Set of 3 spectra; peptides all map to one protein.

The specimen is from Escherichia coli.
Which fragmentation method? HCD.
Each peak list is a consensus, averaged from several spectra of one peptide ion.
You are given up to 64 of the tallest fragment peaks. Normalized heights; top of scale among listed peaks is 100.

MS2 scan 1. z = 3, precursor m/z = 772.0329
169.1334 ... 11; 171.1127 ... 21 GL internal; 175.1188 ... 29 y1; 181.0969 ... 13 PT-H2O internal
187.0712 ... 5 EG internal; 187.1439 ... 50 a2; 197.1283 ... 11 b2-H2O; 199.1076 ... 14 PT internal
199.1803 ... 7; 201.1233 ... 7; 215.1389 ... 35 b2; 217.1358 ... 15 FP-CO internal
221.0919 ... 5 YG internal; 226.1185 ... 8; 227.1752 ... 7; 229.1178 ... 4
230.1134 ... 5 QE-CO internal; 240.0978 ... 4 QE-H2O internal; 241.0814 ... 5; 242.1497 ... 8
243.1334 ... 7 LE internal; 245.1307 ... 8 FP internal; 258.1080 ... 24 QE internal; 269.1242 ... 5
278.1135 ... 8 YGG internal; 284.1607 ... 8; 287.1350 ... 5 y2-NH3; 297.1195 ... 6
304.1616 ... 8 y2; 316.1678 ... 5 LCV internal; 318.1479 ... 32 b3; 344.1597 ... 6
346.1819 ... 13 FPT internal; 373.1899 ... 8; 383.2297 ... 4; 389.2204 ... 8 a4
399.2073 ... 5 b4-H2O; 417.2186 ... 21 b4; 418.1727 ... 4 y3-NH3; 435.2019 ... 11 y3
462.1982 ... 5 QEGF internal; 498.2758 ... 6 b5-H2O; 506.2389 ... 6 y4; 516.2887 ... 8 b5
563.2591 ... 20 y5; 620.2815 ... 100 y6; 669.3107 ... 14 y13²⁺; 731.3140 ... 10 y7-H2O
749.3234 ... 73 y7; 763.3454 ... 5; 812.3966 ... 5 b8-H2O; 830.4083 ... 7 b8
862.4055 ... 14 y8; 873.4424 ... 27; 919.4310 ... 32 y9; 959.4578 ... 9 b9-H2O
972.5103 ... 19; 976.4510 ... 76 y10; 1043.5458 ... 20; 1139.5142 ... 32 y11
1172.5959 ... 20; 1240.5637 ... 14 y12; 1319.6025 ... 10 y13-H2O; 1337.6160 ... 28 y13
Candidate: TLCVVQEGFPTYGGLEGGAMER
Match probability: 99%

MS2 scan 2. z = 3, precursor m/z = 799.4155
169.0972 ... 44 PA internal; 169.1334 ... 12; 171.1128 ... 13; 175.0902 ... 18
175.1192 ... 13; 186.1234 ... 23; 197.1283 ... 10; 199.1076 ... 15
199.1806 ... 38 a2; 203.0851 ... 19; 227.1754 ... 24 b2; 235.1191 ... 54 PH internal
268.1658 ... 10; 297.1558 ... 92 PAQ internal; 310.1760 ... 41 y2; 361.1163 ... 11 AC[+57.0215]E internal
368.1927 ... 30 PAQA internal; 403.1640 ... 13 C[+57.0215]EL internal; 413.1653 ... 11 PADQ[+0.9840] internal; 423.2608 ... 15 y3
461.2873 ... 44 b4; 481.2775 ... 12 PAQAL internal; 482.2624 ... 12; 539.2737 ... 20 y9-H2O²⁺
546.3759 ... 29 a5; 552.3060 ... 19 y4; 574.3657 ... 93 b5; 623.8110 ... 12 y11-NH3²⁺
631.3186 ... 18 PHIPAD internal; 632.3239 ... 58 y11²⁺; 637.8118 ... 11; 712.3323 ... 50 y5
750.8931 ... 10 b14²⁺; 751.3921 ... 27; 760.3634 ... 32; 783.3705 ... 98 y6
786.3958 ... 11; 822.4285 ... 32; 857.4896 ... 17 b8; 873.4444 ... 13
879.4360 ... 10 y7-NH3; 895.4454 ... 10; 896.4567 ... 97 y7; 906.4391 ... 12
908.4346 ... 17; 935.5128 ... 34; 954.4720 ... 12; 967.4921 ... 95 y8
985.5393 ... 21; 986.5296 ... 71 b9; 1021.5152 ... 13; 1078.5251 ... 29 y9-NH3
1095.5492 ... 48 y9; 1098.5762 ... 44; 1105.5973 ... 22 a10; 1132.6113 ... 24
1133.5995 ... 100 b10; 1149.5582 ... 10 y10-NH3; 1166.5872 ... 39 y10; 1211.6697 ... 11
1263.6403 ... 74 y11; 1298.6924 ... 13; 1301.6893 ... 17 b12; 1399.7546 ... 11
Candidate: LLPHIPADQ[+0.9840]FPAQALAC[+57.0215]ELYK
Match probability: 99%

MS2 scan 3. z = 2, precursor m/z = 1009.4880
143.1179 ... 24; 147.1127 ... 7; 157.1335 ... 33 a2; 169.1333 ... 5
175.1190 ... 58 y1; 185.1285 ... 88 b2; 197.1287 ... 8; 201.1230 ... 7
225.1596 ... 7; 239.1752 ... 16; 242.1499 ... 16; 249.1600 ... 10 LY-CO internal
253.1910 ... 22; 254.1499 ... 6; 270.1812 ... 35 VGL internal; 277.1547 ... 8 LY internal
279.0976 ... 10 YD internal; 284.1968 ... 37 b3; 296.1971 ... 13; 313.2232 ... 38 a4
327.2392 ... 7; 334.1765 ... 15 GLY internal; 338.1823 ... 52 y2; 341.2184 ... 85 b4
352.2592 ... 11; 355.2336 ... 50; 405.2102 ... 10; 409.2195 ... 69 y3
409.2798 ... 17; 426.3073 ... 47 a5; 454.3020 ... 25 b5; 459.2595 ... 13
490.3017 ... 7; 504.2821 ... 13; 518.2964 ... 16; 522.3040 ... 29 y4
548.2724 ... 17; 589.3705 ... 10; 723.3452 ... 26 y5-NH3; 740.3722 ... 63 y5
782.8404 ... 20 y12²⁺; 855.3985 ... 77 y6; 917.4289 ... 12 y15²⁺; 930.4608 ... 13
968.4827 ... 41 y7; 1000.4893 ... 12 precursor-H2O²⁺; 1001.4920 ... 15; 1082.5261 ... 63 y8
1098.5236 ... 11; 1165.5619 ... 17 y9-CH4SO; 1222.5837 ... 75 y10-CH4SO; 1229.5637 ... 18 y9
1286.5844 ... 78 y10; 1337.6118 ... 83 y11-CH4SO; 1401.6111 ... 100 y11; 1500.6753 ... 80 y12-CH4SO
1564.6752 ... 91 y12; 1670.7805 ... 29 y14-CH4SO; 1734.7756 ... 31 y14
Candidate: LAVGLYDGM[+15.9949]NLDW[+31.9898]LAYR
Match probability: 99%

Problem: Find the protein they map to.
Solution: Tryptophanase (tnaA, P0A853).

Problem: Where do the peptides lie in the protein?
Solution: TLCVVQEGFPTYGGLEGGAMER (296-317), LAVGLYDGMNLDWLAYR (318-334), LLPHIPADQFPAQALACELYK (367-387).

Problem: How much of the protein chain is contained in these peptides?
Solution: Of the 471 residues in the protein, the peptides cover 60, or 13%.